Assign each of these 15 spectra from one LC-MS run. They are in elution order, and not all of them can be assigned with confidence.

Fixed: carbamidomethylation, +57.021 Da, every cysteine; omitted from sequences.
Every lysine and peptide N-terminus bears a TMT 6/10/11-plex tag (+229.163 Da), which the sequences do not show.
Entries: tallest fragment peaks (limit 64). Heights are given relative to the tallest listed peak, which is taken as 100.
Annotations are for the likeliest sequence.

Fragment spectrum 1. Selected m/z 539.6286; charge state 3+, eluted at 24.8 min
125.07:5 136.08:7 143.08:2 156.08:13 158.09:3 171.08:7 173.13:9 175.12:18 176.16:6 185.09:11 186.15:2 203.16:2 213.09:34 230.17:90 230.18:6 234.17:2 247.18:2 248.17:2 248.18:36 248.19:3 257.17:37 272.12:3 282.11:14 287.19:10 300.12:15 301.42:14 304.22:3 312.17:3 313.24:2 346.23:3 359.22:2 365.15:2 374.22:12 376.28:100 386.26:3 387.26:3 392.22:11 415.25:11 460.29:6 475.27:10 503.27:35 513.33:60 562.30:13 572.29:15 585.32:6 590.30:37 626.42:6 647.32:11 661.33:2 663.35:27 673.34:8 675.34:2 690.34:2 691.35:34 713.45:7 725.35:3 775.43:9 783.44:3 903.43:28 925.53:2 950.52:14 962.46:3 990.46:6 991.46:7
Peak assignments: 376.28 = y1 +K, 513.33 = y2 +H, 257.17 = y2++, 626.42 = y3 +L, 713.45 = y4 +S, 925.53 = y6 +PD, 287.19 = b1 +G, 374.22 = b2 +S, 503.27 = b3 +E, 590.30 = b4 +S, 691.35 = b5 +T, 903.43 = b7 +PD, 990.46 = b8 +S, 572.29 = b4-H2O, 673.34 = b5-H2O, 346.23 = a2, 475.27 = a3, 562.30 = a4, 663.35 = a5, 962.46 = a8, 185.09 = int. PD-CO, 213.09 = int. PD, 282.11 = int. PDS-H2O, 300.12 = int. PDS, 230.17 = tag ion, 991.46 = b8 13C
Peptide matches: {"GSESTPDSLHK via the M+1 peak": "99%"}
Modified residues: only the fixed ones

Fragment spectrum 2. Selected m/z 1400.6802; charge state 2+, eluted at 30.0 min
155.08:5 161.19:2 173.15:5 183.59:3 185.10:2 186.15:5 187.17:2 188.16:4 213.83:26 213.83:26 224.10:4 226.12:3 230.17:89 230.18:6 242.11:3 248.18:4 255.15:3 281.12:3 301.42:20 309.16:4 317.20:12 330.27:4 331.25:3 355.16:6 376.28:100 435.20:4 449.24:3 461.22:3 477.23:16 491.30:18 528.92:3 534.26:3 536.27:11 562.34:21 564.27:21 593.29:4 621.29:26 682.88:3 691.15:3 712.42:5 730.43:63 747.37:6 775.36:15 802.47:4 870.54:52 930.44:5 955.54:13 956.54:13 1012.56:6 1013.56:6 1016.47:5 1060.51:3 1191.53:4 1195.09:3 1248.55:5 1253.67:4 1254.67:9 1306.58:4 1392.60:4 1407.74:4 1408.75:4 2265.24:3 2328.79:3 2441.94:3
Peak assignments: 376.28 = y1 +K, 491.30 = y2 +D, 562.34 = y3 +A, 730.43 = y5 +PA, 955.54 = y8 +PGA, 1012.56 = y9 +G, 1253.67 = y12 +PGS, 1407.74 = y14 +PG, 317.20 = b1 +S, 477.23 = b2 +C, 564.27 = b3 +S, 621.29 = b4 +G, 775.36 = b6 +PG, 1016.47 = b9 +PGS, 712.42 = y5-H2O, 449.24 = a2, 536.27 = a3, 593.29 = a4, 747.37 = a6, 155.08 = int. GP, 224.10 = int. SGP-H2O, 226.12 = int. PGA, 242.11 = int. SGP, 309.16 = int. GPGP, 355.16 = int. PAAD, 230.17 = tag ion, 956.54 = y8 13C, 1013.56 = y9 13C, 1254.67 = y12 13C, 1408.75 = y14 13C
Peptide matches: {"SCSGPGPGSSSGSGPGPGSGPGAPAADK via the M+2 peak": "99%"}
Modified residues: only the fixed ones

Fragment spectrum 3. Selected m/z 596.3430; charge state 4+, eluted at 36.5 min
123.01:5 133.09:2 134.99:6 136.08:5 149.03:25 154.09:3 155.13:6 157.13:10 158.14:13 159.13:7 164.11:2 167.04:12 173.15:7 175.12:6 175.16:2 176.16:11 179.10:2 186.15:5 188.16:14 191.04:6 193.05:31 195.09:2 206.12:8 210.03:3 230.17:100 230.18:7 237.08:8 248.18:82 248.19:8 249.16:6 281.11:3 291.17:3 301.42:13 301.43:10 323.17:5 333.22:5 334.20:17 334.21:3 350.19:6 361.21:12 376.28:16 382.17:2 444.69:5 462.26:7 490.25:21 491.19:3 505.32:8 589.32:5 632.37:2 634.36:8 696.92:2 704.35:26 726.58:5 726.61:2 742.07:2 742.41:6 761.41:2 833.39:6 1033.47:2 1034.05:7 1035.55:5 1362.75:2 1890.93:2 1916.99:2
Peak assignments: 376.28 = y1 +K, 505.32 = y2 +E, 634.36 = y3 +E, 361.21 = b1 +M, 490.25 = b2 +E, 589.32 = b3 +V, 704.35 = b4 +D, 833.39 = b5 +E, 1033.47 = b7 +AE, 333.22 = a1, 462.26 = a2, 230.17 = tag ion
Peptide matches: {"MEVDEAEKKEEK via the M+1 peak": "99%"}
Modified residues: only the fixed ones

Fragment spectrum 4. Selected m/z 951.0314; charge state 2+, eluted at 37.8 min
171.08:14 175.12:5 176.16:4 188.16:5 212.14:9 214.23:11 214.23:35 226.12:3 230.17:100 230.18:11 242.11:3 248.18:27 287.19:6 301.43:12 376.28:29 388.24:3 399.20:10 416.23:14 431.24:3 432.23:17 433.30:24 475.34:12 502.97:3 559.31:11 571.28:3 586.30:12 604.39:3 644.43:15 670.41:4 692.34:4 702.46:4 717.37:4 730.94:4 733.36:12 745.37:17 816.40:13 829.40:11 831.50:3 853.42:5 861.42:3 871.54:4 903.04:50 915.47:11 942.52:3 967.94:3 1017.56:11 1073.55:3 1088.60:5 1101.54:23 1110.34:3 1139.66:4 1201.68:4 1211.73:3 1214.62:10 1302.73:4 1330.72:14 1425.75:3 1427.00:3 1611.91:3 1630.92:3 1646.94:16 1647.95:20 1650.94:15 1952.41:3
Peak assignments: 376.28 = y1 +K, 433.30 = y2 +G, 287.19 = b1 +G, 431.24 = b3 +GS, 559.31 = b4 +Q, 745.37 = b6 +GE, 816.40 = b7 +A, 915.47 = b8 +V, 1101.54 = b10 +GE, 1214.62 = b11 +L, 717.37 = a6, 1073.55 = a10, 230.17 = tag ion
Peptide matches: {"GGSQGEAVGELPRGK via the M+1 peak": "90%"}
Modified residues: only the fixed ones

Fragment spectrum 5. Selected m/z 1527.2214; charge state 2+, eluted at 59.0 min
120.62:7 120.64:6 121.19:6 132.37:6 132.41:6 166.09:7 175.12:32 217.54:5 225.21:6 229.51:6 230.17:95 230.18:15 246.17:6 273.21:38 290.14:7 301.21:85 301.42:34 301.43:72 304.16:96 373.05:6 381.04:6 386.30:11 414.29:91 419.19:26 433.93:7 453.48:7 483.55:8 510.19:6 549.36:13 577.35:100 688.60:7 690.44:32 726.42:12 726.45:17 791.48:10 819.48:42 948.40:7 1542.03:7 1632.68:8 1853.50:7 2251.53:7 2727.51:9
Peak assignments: 175.12 = y1 +R, 304.16 = y2 +E, 419.19 = y3 +D, 948.40 = y8, 301.21 = b1 +A, 414.29 = b2 +L, 577.35 = b3 +Y, 690.44 = b4 +L, 819.48 = b5 +E, 273.21 = a1, 386.30 = a2, 549.36 = a3, 791.48 = a5, 230.17 = tag ion
Peptide matches: {"ALYLEPSDGVSPTQETGEAQSQDDER via the M+2 peak": "90%"}
Modified residues: only the fixed ones

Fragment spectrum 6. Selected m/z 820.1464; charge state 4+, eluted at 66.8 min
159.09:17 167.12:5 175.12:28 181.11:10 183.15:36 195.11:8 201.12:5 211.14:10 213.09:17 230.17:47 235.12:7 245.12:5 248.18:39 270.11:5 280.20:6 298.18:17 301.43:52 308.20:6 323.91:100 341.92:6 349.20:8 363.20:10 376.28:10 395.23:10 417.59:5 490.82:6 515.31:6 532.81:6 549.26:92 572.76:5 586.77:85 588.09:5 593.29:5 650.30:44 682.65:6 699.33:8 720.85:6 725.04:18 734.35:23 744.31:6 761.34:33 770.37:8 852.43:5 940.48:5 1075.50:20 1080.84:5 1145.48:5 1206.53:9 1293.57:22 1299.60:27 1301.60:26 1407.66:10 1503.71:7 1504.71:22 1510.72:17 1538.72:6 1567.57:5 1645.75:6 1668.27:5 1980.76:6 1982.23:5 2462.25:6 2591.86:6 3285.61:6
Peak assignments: 175.12 = y1 +R, 363.20 = y3 +TS, 549.26 = y5 +GE, 761.34 = y7 +PD, 1075.50 = y11, 1206.53 = y12 +M, 1293.57 = y13 +S, 1503.71 = y15 +PL, 515.31 = b2 +ER, 1299.60 = b8, 650.30 = b8++, 734.35 = b10++ +PA, 1538.72 = b11 +A, 245.12 = y2-NH3, 744.31 = y7-NH3, 298.18 = b3-NH3++, 852.43 = b5-NH3, 1510.72 = a11, 270.11 = int. PDG, 308.20 = int. PPL, 395.23 = int. PPLS, 159.09 = imm. W, 230.17 = tag ion, 1504.71 = y15 13C
Peptide matches: {"ERPPCWEDPAAHPPLSMGSGLPDGETSR via the M+2 peak": "90%"}
Modified residues: only the fixed ones

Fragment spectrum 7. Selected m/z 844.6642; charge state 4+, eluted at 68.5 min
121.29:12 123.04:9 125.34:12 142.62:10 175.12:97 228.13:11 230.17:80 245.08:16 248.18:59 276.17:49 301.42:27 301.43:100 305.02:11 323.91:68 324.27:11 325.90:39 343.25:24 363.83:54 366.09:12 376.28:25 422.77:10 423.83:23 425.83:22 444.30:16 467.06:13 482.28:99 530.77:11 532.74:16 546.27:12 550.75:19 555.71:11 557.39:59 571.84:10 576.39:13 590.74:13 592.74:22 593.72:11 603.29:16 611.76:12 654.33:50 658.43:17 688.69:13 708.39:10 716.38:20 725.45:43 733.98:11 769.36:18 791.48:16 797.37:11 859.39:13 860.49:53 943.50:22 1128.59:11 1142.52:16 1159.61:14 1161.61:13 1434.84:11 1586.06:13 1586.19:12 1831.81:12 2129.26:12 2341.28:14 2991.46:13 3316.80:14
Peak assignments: 175.12 = y1 +R, 482.28 = y4 +GIH, 654.33 = y6 +GD, 769.36 = y7 +D, 343.25 = b1 +L, 444.30 = b2 +T, 557.39 = b3 +L, 658.43 = b4 +T, 860.49 = b6 +SD, 1159.61 = b9-H2O, 230.17 = tag ion
Peptide matches: {"LTLTSDESTLIEDGNGRSDGSLDDGDGIHR via the M+1 peak": "80%", "LTLTSDESTLIEDGN(+0.98)GRSDGSLDDGDGIHR": "5%"}
Either deamidation, or the instrument picked a heavier isotope.

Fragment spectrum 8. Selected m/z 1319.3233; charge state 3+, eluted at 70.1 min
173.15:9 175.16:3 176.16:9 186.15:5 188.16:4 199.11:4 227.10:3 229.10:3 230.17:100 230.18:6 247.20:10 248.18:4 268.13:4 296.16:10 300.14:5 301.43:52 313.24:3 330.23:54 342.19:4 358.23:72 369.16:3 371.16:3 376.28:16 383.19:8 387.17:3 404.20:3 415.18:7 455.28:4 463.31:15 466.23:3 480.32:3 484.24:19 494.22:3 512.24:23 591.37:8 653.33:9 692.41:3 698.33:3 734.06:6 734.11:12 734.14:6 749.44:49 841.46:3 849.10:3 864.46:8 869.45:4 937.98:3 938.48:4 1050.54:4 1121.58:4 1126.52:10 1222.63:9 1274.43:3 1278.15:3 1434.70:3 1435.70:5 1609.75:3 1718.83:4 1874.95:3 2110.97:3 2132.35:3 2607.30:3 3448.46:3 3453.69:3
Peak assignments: 376.28 = y1 +K, 463.31 = y2 +S, 591.37 = y3 +Q, 692.41 = y4 +T, 749.44 = y5 +G, 864.46 = y6 +D, 1050.54 = y7 +W, 1121.58 = y8 +A, 1222.63 = y9 +T, 1434.70 = y11 +PD, 1874.95 = y15, 937.98 = y15++, 358.23 = b1 +Q, 455.28 = b2 +P, 869.45 = b6, 330.23 = a1, 841.46 = a6, 199.11 = int. PT, 227.10 = int. EP, 229.10 = int. PM, 296.16 = int. PPT, 300.14 = int. PMA, 342.19 = int. GQR, 371.16 = int. PEGS, 383.19 = int. PPTS, 387.17 = int. PMAS, 415.18 = int. PTSE, 484.24 = int. PEGSL, 512.24 = int. PPTSE, 230.17 = tag ion, 938.48 = y15++ 13C, 1435.70 = y11 13C
Peptide matches: {"QPPTSEPMASQPEGSLVDGQRVPDTAWDGTQSK via the M+1 peak": "85%"}
Modified residues: only the fixed ones

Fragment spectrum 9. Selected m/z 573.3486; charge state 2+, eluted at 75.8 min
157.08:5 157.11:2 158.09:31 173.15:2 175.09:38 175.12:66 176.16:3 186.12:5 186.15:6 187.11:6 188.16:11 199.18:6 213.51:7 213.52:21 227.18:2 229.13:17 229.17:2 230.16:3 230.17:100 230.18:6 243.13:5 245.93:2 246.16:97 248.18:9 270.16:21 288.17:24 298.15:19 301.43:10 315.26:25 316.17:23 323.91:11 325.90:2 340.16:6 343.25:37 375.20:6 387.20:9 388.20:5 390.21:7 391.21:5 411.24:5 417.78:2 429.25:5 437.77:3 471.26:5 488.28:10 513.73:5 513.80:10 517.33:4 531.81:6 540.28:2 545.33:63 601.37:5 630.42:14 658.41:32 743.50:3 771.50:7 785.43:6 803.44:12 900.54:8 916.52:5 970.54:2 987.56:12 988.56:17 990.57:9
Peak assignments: 175.12 = y1 +R, 246.16 = y2 +A, 375.20 = y3 +E, 488.28 = y4 +I, 601.37 = y5 +I, 803.44 = y6 +W(+15.99), 343.25 = b1 +L, 545.33 = b2 +W(+15.99), 658.41 = b3 +I, 771.50 = b4 +I, 900.54 = b5 +E, 157.11 = y1-H2O, 158.09 = y1-NH3, 229.13 = y2-NH3, 471.26 = y4-NH3, 785.43 = y6-H2O, 315.26 = a1, 517.33 = a2, 630.42 = a3, 743.50 = a4, 199.18 = int. II-CO, 227.18 = int. II, 243.13 = int. IE, 288.17 = int. W(+15.99)I-CO, 316.17 = int. W(+15.99)I, 429.25 = int. W(+15.99)II, 230.17 = tag ion
Peptide matches: {"LW(+15.99)IIEAR": "90%"}
Modified residues: oxidation on W2

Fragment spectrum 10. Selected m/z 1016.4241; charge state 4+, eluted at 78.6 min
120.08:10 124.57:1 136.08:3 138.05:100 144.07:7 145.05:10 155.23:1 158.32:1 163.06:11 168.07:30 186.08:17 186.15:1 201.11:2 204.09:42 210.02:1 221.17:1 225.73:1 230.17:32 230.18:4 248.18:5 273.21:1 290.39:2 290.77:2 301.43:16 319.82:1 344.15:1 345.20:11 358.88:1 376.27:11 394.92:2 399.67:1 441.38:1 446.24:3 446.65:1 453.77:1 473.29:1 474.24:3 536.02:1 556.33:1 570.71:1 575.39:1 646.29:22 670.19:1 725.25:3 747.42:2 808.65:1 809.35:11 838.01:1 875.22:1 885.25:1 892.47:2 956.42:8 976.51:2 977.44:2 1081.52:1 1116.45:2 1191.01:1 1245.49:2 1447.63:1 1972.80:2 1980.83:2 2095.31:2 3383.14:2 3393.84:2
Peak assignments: 646.29 = y9++, 345.20 = b1 +D, 956.42 = b6, 1116.45 = b7 +C, 120.08 = imm. F, 136.08 = imm. Y, 230.17 = tag ion
Peptide matches: {"DFEDYGCACRFEM(+15.99)EGMPVDESDICCFQHRR via the M+1 peak": "25%", "DFEDYGCACRFEMEGM(+15.99)PVDESDICCFQHRR via the M+1 peak": "25%", "DFEDYGCACRFEMEGMP(+15.99)VDESDICCFQHRR via the M+1 peak": "10%"}
These differ only in where the modification sits.

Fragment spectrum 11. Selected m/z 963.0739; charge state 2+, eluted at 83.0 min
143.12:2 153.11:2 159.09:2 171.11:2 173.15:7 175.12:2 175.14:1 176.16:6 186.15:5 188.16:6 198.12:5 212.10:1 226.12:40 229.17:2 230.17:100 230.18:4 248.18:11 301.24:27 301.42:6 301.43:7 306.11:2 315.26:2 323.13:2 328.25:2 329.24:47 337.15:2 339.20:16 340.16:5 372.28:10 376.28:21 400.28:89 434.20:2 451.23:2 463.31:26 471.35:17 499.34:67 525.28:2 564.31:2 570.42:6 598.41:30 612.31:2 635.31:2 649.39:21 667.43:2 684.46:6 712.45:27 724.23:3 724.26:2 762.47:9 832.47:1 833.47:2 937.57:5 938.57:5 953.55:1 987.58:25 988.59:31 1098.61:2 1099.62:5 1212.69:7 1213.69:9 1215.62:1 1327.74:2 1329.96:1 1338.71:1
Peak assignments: 376.28 = y1 +K, 463.31 = y2 +S, 649.39 = y3 +W, 762.47 = y4 +L, 987.58 = y6 +PQ, 1212.69 = y8 +PQ, 329.24 = b1 +V, 400.28 = b2 +A, 499.34 = b3 +V, 598.41 = b4 +V, 712.45 = b5 +N, 937.57 = b7 +PQ, 1098.61 = y7-NH3, 301.24 = a1, 372.28 = a2, 471.35 = a3, 570.42 = a4, 684.46 = a5, 143.12 = int. AV-CO, 171.11 = int. AV, 198.12 = int. PQ-CO, 212.10 = int. NP, 226.12 = int. PQ, 339.20 = int. PQL, 340.16 = int. NPQ, 451.23 = int. PQPQ, 525.28 = int. PQLW, 564.31 = int. PQPQL, 612.31 = int. PQLWS, 159.09 = imm. W, 230.17 = tag ion, 938.57 = b7 13C, 988.59 = y6 13C, 1099.62 = y7-NH3 13C, 1213.69 = y8 13C
Peptide matches: {"VAVVNPQPQLWSK via the M+1 peak": "98%"}
Modified residues: only the fixed ones

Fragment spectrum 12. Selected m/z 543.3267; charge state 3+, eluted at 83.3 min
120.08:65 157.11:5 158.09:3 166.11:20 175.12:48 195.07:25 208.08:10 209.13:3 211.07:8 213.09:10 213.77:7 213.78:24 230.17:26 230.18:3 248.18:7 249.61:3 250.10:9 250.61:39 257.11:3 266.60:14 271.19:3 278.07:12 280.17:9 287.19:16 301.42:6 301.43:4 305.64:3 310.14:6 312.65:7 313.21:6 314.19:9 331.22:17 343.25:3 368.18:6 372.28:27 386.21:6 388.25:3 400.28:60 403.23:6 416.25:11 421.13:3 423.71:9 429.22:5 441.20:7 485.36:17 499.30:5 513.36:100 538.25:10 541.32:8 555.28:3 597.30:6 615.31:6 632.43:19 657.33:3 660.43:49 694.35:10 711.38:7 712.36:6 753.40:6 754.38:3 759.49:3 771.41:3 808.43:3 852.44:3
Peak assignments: 175.12 = y1 +R, 331.22 = y2 +R, 166.11 = y2++, 280.17 = y4++ +ID, 771.41 = y6 +PD, 386.21 = y6++, 287.19 = b1 +G, 400.28 = b2 +L, 513.36 = b3 +L, 660.43 = b4 +F, 759.49 = b5 +V, 157.11 = y1-H2O, 158.09 = y1-NH3, 313.21 = y2-H2O, 314.19 = y2-NH3, 429.22 = y3-NH3, 541.32 = y4-H2O, 657.33 = y5-NH3, 753.40 = y6-H2O, 754.38 = y6-NH3, 372.28 = a2, 485.36 = a3, 632.43 = a4, 213.09 = int. PD, 310.14 = int. PPD, 441.20 = int. PDID, 538.25 = int. PPDID, 597.30 = int. PDIDR, 694.35 = int. PPDIDR, 120.08 = imm. F, 230.17 = tag ion
Peptide matches: {"GLLFVPPDIDRR via the M+1 peak": "99%"}
Modified residues: only the fixed ones

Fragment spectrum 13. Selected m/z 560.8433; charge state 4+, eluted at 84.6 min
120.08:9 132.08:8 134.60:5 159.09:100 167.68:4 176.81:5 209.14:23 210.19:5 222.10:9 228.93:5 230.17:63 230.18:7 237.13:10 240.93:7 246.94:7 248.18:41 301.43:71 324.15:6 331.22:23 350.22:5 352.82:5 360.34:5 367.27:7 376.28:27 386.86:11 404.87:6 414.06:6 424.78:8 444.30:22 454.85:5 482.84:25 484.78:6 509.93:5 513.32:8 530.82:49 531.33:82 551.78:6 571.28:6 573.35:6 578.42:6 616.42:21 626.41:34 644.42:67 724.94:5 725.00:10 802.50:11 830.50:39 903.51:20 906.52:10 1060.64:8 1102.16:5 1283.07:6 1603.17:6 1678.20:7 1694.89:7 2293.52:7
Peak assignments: 376.28 = y1 +K, 367.27 = y2++ +K, 424.78 = y3++ +D, 1060.64 = y5 +PD, 530.82 = y5++, 331.22 = b1 +T, 444.30 = b2 +I, 531.33 = b3 +S, 644.42 = b4 +I, 830.50 = b5 +W, 513.32 = b3-H2O, 626.41 = b4-H2O, 616.42 = a4, 802.50 = a5, 209.14 = int. HV-CO, 237.13 = int. HV, 324.15 = int. WH, 350.22 = int. HVL, 159.09 = imm. W, 230.17 = tag ion
Peptide matches: {"TISIWHVLPDDKK via the M+1 peak": "99%"}
Modified residues: only the fixed ones

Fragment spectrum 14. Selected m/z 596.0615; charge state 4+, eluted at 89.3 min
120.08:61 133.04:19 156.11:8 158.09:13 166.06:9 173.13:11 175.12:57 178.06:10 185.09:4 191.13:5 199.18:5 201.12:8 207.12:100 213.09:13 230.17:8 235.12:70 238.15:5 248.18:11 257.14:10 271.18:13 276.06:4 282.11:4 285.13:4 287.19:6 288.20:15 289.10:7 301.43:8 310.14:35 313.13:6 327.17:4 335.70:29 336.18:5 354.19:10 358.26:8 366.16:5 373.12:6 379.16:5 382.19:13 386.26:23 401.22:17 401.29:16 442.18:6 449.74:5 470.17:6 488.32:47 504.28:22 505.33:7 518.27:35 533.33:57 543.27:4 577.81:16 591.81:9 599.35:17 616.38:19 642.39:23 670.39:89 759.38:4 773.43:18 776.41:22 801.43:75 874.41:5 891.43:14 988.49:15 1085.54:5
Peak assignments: 175.12 = y1 +R, 288.20 = y2 +L, 401.29 = y3 +L, 488.32 = y4 +S, 616.38 = y5 +Q, 776.41 = y6 +C, 891.43 = y7 +D, 988.49 = y8 +P, 1085.54 = y9 +P, 543.27 = y9++, 287.19 = b1 +G, 386.26 = b2 +V, 533.33 = b3 +F, 670.39 = b4 +H, 335.70 = b4++, 801.43 = b5 +M, 401.22 = b5++, 449.74 = b6++ +P, 518.27 = b7++ +H, 591.81 = b8++ +F, 158.09 = y1-NH3, 271.18 = y2-NH3, 599.35 = y5-NH3, 759.38 = y6-NH3, 874.41 = y7-NH3, 358.26 = a2, 505.33 = a3, 642.39 = a4, 773.43 = a5, 173.13 = int. SL-CO, 185.09 = int. PD-CO, 201.12 = int. SL, 207.12 = int. PH-CO, 213.09 = int. PD, 235.12 = int. PH, 257.14 = int. FH-CO, 276.06 = int. DC, 285.13 = int. FH, 289.10 = int. CQ, 310.14 = int. PPD, 366.16 = int. HMP, 373.12 = int. PDC, 382.19 = int. PHF, 470.17 = int. PPDC, 120.08 = imm. F, 133.04 = imm. C(cam), 230.17 = tag ion
Peptide matches: {"GVFHMPHFIPPDCQSLLR via the M+1 peak": "99%"}
Modified residues: only the fixed ones

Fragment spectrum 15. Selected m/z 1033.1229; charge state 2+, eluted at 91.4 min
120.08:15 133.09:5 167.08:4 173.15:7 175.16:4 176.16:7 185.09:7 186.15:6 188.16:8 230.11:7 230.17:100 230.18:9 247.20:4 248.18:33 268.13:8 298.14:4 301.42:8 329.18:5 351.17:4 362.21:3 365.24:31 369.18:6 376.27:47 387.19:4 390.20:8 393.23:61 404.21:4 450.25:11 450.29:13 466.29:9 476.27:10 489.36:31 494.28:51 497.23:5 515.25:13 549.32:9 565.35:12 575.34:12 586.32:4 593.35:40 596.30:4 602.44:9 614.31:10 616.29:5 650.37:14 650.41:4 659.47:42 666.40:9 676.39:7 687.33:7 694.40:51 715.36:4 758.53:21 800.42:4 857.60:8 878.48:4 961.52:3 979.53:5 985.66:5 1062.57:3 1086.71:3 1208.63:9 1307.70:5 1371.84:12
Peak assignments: none made
Peptide matches: no peptide assigned

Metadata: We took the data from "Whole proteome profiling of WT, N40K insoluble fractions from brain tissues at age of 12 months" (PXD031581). The origin of the sample is Mus musculus. Sample conditions: run type: fraction series; material: hippocampus; time: 12 months of age; extract: RIPA-insoluble fraction (8 M urea, 2% SDS); tmt mix: wild type and N40K transgenic; fraction: 30. Protein digestion was performed with trypsin. The mass spectrometer used was Q Exactive HF, with HCD as the fragmentation method.